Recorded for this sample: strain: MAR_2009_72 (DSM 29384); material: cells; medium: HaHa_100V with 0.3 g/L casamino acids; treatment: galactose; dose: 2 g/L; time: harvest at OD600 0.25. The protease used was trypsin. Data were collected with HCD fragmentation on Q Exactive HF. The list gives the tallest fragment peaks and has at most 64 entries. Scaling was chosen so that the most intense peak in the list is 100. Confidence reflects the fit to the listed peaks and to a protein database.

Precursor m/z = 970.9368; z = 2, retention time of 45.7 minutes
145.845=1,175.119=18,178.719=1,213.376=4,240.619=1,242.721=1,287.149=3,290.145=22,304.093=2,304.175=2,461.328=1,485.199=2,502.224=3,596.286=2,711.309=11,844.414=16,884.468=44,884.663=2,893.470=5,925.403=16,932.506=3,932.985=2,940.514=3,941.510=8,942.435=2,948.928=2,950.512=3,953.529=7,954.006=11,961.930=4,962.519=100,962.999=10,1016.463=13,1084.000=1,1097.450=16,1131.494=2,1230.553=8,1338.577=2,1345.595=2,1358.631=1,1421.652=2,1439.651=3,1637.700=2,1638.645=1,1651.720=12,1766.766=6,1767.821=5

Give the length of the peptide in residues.
It contains 17 residues.

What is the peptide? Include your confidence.
FRYEDVN[Deamidated]GDGAITPDDR
Assignment confidence: 0.99

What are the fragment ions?
mz,ion
175.119,y_1
290.145,y_2
502.224,y_4
844.414,y_8
1016.463,y_10
1131.494,y_11
1230.553,y_12
1345.595,y_13
1637.700,y_15
304.175,b_2
596.286,b_4
711.309,b_5
925.403,b_7
1097.450,b_9
1338.577,b_12
1439.651,b_13
1651.720,b_15
1766.766,b_16
485.199,y_4-NH3
287.149,b_2-NH3
1421.652,b_13-H2O
961.930,parent-H2O++

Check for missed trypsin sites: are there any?
No cut occurred after R2, so the count is 1.